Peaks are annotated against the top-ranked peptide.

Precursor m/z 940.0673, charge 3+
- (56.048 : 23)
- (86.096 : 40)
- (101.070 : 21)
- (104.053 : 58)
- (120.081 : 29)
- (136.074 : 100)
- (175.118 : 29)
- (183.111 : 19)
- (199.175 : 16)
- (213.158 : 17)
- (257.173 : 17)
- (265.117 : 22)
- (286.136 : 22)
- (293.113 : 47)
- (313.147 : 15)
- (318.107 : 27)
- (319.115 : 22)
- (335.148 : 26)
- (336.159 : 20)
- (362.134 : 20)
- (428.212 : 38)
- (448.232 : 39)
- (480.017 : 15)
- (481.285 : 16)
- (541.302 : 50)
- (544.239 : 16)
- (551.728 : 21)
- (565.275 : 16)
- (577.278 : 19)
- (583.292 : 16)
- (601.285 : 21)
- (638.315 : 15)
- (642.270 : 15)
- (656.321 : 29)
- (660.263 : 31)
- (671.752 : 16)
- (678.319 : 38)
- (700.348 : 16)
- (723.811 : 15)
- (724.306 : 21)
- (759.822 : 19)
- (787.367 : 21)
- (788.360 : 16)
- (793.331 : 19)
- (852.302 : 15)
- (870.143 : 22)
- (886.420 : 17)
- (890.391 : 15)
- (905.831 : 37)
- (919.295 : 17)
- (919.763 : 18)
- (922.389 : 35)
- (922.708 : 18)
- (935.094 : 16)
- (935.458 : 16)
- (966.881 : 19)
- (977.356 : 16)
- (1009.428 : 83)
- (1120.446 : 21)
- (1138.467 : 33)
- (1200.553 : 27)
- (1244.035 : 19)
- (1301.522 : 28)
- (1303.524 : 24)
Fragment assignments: 175.118 is y1; 335.148 is y2; 448.232 is y3; 577.278 is y4; 678.319 is y5; 922.389 is y7; 1009.428 is y8; 1138.467 is y9; 1301.522 is y10; 966.881 is y16++; 286.136 is b3; 428.212 is b5; 541.302 is b6; 656.321 is b7; 787.367 is b8; 886.420 is b9; 1200.553 is b12; 1120.446 is y9-H2O; 642.270 is y10-H2O++; 638.315 is b7-H2O; 265.117 is internal-YE-CO; 293.113 is internal-YE; 86.096 is immonium L/I; 101.070 is immonium Q; 104.053 is immonium M; 136.074 is immonium Y
Possible identities: {"IGDAALDMVDQAMDAYESEDTELC(+57.02)R": 0.99}
PTMs: carbamidomethylation on C24; Mass error: +0.8 ppm; Intensity explained: 55%; Backbone bonds with an ion: 16 of 24; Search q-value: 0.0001; Protein: Phosphate-specific transport system accessory protein PhoU (phoU2, I3R763); Residues: 121-145; Organism: Haloferax mediterranei; Observed mass: 2817.180 Da

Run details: The sample originates from Haloferax mediterranei ATCC 33500. Recorded for this sample: strain: R-4 (ATCC 33500); material: membrane fraction (detergent micelles); genotype: wild type; treatment: anaerobic with 50 mM nitrate (denitrifying); time: 6 days anaerobic incubation; medium: 20% salt water with 0.5% yeast extract; extract: Triton X-100 solubilised membrane proteins; method: reversed-phase peptide LC, positive ESI QTOF, Auto MS/MS. Peptides were generated by digestion with trypsin. How were the ions fragmented? By CID.